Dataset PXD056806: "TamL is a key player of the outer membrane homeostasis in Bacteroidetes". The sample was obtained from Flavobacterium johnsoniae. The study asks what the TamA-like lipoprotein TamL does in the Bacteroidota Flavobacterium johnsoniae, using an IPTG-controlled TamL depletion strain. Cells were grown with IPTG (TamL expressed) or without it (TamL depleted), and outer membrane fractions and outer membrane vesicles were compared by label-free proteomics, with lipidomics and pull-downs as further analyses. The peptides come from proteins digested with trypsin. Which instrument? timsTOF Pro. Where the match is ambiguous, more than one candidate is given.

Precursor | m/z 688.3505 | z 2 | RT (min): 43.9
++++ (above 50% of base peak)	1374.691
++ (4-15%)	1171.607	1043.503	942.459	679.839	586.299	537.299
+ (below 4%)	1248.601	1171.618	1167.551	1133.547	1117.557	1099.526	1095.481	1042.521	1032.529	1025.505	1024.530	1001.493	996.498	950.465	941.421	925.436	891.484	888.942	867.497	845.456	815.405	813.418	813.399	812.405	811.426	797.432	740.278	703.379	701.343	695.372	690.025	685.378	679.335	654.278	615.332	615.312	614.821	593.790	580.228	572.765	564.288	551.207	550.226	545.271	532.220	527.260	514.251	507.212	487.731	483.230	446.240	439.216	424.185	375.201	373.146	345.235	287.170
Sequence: FGKTEQ[+0.9840]FYLGGK
Est. probability: 95%
Other contenders: none
Mods: deamidation on Q6
Intensity explained: 24%
Cleavages seen: 6 of 11
From protein: Porin (SAMN05444388_101124, A0A1M5FVJ1)
Location: 394-405
Protein's organism: Flavobacterium johnsoniae
Residues whose order the peaks leave open: Q6-F7, Y8-K12
Marked peaks:
* 287.170 = internal GKT
* 507.212 = internal TEQ[+0.9840]F
* 537.299 = y_5
* 545.271 = b_5-H2O
* 586.299 = y_10(2+)
* 614.821 = y_11(2+)
* 679.335 = p-H2O(2+)
* 679.839 = p-NH3(2+)
* 813.418 = y_7
* 925.436 = y_8-NH3
* 942.459 = y_8
* 1025.505 = y_9-H2O
* 1043.503 = y_9
* 1171.607 = y_10